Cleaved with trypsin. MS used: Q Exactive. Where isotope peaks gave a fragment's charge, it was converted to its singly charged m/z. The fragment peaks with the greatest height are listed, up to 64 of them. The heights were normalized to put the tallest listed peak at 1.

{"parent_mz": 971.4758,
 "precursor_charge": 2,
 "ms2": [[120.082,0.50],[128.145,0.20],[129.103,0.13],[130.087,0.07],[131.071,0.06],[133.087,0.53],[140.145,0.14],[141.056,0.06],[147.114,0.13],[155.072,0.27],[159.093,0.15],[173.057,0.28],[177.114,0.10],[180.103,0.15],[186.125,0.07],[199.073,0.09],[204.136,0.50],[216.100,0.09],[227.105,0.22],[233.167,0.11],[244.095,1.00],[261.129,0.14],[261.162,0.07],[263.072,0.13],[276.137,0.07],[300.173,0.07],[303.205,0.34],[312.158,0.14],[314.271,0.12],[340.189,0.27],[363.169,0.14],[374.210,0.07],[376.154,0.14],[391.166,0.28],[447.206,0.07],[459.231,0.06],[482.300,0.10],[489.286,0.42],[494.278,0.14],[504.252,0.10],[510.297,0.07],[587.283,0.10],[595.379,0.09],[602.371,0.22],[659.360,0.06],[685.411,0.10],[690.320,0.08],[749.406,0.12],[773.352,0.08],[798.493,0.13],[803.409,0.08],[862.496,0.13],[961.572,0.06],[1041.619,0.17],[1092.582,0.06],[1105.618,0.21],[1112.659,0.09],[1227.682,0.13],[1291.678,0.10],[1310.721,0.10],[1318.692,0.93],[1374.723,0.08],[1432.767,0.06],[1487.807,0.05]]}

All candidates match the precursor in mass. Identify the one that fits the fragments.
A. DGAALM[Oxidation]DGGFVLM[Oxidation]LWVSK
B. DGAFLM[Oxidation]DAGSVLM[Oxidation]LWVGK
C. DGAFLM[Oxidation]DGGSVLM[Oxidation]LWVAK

B, DGAFLM[Oxidation]DAGSVLM[Oxidation]LWVGK.

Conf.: confident
Annotated peaks:
Imm-F: 120.082
y1-H2O: 129.103
y1-NH3: 130.087
y1: 147.114
Imm-W: 159.093
b2: 173.057
y2-H2O: 186.125
y2: 204.136
a3: 216.100
internal-FL-CO: 233.167
b3: 244.095
internal-LM[Oxidation]: 261.129
internal-FL: 261.162
internal-M[Oxidation]D: 263.072
internal-GAF: 276.137
internal-LW: 300.173
y3: 303.205
a4: 363.169
internal-LM[Oxidation]D: 376.154
b4: 391.166
y4: 489.286
b5: 504.252
b6-CH4SO: 587.283
y5: 602.371
y6-CH4SO: 685.411
y6: 749.406
b8-CH4SO: 773.352
y7-CH4SO: 798.493
y7: 862.496
y8: 961.572
y10-CH4SO: 1041.619
y10: 1105.618
y11-CH4SO: 1112.659
y12-CH4SO: 1227.682
y12: 1291.678
y13-CH4SO: 1374.723
y14-CH4SO: 1487.807